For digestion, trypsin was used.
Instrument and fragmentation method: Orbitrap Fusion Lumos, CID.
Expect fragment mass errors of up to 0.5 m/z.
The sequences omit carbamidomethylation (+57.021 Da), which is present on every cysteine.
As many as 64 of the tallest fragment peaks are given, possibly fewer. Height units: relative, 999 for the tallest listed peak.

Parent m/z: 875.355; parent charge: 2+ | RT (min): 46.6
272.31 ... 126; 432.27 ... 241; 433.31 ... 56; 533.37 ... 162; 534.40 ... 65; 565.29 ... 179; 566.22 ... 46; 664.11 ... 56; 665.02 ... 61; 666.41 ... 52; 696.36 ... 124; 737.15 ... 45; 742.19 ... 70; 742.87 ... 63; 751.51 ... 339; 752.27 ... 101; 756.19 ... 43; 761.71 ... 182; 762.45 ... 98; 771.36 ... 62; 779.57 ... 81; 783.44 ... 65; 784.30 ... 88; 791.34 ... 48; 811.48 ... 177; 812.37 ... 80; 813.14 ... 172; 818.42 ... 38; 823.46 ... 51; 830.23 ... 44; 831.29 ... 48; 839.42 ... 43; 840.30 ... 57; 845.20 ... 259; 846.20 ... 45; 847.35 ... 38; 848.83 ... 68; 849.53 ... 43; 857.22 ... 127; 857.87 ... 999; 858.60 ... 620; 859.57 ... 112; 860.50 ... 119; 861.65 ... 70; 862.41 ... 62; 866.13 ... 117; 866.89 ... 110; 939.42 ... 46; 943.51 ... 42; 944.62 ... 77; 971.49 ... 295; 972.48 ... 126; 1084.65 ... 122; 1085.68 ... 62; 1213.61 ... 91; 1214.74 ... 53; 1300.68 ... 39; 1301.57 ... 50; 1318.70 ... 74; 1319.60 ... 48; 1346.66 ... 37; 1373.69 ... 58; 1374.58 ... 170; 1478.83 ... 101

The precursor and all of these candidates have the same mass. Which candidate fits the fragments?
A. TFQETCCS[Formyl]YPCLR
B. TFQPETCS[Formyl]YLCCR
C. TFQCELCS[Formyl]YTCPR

Selected: C, TFQCELCS[Formyl]YTCPR.

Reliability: probable, 90%
Marked peaks:
y2	272.31
y3	432.27
y3 13C	433.31
y4	533.37
y4 13C	534.40
b5	666.41
y5	696.36
y11 2+	751.51
b6-NH3	762.45
b6	779.57
y6	811.48
y6 13C	812.37
b7	939.42
y7	971.49
y7 13C	972.48
y8	1084.65
y8 13C	1085.68
y9	1213.61
y9 13C	1214.74
b10-H2O	1300.68
b10-NH3	1301.57
b10	1318.70
b10 13C	1319.60
y10	1373.69